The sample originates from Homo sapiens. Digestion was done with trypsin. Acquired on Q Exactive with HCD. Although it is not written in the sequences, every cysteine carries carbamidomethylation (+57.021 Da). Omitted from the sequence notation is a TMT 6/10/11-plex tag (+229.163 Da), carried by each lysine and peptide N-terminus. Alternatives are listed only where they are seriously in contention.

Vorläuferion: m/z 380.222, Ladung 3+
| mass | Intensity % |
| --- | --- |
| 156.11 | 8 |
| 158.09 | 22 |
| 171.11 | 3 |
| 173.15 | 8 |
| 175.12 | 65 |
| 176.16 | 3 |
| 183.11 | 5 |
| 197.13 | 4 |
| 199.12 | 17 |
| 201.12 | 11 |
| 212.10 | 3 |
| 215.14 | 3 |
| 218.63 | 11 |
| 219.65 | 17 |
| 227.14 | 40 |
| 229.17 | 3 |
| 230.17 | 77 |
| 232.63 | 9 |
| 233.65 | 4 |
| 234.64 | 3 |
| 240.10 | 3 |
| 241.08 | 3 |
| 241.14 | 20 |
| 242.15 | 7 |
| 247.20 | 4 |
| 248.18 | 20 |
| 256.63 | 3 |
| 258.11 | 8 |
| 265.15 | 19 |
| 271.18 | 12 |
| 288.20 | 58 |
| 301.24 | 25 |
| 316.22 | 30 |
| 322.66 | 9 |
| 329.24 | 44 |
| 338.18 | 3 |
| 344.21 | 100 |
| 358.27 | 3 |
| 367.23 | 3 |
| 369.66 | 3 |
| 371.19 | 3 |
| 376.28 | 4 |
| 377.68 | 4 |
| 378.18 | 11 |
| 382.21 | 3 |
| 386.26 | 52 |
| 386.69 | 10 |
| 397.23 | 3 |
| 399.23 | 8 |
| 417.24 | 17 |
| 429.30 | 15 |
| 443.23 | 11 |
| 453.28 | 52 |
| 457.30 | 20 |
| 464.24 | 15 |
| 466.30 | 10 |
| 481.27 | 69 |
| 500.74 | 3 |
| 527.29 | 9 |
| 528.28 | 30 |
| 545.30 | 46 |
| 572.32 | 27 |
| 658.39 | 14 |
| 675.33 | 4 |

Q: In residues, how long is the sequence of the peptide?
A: Residue count: 7.

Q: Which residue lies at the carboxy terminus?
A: R = arginine.

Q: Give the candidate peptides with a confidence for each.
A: NHLQEIR
Probability: 99%

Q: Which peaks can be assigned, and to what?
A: 344.21 is b1 | 230.17 is whole tag | 481.27 is b2 | 175.12 is y1 | 288.20 is y2 | 453.28 is a2 | 545.30 is y4 | 316.22 is a1 | 528.28 is y4-NH3 | 158.09 is y1-NH3 | 241.14 is b2^2+ | 417.24 is y3 | 464.24 is b2-NH3 | 658.39 is y5 | 271.18 is y2-NH3 | 232.63 is b2-NH3^2+ | 527.29 is y4-H2O | 399.23 is y3-H2O | 258.11 is internal QE | 242.15 is internal LQ | 240.10 is internal QE-H2O | 371.19 is internal LQE

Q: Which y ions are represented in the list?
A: y1, y2, y3, y4 and y5.

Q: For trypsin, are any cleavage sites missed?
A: Zero missed sites.

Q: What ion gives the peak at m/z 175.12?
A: mz=175.12; ion=y1; description=the last residue (R), charge 1+